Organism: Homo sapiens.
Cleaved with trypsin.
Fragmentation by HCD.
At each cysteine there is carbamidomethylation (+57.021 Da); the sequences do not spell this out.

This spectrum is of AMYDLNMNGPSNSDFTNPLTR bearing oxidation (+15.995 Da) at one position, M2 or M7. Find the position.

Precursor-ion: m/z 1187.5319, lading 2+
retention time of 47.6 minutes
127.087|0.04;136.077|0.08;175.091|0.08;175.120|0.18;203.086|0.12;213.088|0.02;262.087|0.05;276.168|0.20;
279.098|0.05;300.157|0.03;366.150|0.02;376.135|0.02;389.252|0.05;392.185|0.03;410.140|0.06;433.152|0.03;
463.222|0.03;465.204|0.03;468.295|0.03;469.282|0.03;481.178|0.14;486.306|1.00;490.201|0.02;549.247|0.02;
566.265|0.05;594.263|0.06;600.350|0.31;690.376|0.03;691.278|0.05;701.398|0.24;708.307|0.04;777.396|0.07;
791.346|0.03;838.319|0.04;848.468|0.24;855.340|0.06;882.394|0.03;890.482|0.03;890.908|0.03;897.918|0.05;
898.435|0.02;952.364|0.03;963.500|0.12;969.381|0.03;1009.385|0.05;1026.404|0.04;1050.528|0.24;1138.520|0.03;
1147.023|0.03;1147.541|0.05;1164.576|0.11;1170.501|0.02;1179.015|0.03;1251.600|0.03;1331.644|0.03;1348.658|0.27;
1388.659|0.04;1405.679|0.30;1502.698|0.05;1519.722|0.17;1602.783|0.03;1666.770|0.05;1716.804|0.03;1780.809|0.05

So it is M7: AMYDLNM[Oxidation]NGPSNSDFTNPLTR. Placement on M7 fits b2 at 203.086, b4 at 481.178 and b5 at 594.263; placement on M2 does not.

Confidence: very high, 99%
Peak annotations: 486.306 -> y4, 600.350 -> y5, 1405.679 -> y13, 1348.658 -> y12, 848.468 -> y7, 701.398 -> y6, 1050.528 -> y9, 276.168 -> y2, 175.120 -> y1, 1519.722 -> y14, 481.178 -> b4, 963.500 -> y8, 203.086 -> b2, 1164.576 -> y10, 175.091 -> a2, 136.077 -> immonium Y, 855.340 -> b7, 410.140 -> MYD internal, 594.263 -> b5, 279.098 -> YD internal, 566.265 -> a5, 262.087 -> NM[Oxidation] internal, 389.252 -> y3, 1666.770 -> y15, 1147.541 -> y10-NH3, 1780.809 -> y16, 691.278 -> b6-NH3, 1009.385 -> b9-NH3, 1502.698 -> y14-NH3, 708.307 -> b6, 1026.404 -> b9, 838.319 -> b7-NH3, 1388.659 -> y13-NH3, 392.185 -> YDL internal, 469.282 -> y4-NH3, 791.346 -> b7-CH4SO, 1179.015 -> p-NH3^2, 1716.804 -> y16-CH4SO, 1251.600 -> y11, 433.152 -> NM[Oxidation]NG internal, 882.394 -> y16-NH3^2, 890.908 -> y16^2, 952.364 -> b8-NH3, 969.381 -> b8, 468.295 -> y4-H2O, 366.150 -> b3, 490.201 -> DLNM[Oxidation] internal